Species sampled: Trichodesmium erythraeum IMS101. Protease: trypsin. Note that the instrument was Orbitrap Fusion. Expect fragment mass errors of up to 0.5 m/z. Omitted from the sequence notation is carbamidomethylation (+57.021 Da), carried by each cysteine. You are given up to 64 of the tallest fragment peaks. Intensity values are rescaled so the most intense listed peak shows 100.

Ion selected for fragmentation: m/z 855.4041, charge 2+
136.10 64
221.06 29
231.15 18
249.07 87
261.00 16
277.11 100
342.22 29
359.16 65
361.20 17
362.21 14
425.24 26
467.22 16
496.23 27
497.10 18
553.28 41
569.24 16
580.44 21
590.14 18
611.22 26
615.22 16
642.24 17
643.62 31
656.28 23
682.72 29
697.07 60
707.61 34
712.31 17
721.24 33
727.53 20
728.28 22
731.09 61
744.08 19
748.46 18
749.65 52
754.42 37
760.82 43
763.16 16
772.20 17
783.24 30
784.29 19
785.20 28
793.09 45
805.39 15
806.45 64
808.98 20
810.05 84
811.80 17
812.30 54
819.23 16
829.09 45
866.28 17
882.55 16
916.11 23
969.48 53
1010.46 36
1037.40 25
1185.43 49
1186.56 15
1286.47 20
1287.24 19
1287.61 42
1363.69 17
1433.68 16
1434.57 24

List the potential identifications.
YLFTSESVTEGHPDK (99%)

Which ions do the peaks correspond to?
a2 249.07 | b2 277.11 | y3-NH3 342.22 | y3 359.16 | y4 496.23 | y5 553.28 | y12++ 643.62 | y7 783.24 | y7 M+1 784.29 | y8 882.55 | y9 969.48 | b9-H2O 1010.46 | y11 1185.43 | y11 M+1 1186.56 | y12 1286.47 | y13 1433.68

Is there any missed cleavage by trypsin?
None present.

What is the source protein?
S-adenosylmethionine synthase (metK, Q10VU5), residues 5 to 19.

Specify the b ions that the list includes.
b2.